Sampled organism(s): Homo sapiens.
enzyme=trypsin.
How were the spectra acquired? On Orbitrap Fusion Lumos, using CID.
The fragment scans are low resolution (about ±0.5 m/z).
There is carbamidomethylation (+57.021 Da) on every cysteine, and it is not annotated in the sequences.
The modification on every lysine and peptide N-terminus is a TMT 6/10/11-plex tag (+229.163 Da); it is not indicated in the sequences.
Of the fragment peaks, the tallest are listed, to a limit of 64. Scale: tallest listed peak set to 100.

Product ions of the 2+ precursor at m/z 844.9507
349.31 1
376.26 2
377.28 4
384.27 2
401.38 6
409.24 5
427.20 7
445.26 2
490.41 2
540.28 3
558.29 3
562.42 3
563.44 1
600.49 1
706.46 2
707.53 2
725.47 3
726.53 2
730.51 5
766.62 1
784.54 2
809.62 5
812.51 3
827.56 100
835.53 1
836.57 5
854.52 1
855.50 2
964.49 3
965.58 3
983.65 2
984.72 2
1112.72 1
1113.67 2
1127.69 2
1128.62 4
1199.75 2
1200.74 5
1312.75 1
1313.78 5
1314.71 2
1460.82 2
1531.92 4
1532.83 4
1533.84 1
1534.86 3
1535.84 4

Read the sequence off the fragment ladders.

Precursor m/z 844.9507 at 2+ works out to 1687.887 Da neutral mass.

The y ions, taken from the C-terminus, build up from water plus a proton (19.018):
y1 376.26: +357.24 = K(+229.16)
y2 562.42: +186.16 = W
y3 725.47: +163.05 = Y
y 1199.75: +474.28 = an unread stretch
Final y -> MH+: 489.14 = a gap, perhaps E + M, or F + L/I, or L/I + M(+15.99), or P + Y, after taking off the terminal +229.16

Starting from a proton (1.007), the b series reads from the N-terminus:
b1 377.28: +376.27 = F with the terminal +229.16
b2 490.41: +113.13 = L/I
b4 706.46: +216.05 = a gap, perhaps D + T, or E + S
b5 835.53: +129.07 = E
b6 964.49: +128.96 = E
b7 1127.69: +163.20 = Y
b8 1313.78: +186.09 = W
Going from the last b ion to the whole peptide (MH+ minus water): 357.10 = K(+229.16)

Sequence with mass gaps: FL[216.05]EEYWK. Leu and Ile weigh the same, so both are written L.

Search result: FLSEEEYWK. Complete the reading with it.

- SE: calculated 216.075, observed 216.05
The peptide's calculated mass is 1687.886 Da.

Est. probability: 99%
Assigned peaks:
m/z 1313.78: b8
m/z 377.28: b1
m/z 965.58: y5-H2O
m/z 725.47: y3
m/z 562.42: y2
m/z 964.49: b6
m/z 376.26: y1
m/z 1314.71: b8 iso1
m/z 1127.69: b7
m/z 490.41: b2
m/z 1199.75: y7
m/z 706.46: b4
m/z 835.53: b5
m/z 563.44: y2 iso1
m/z 349.31: a1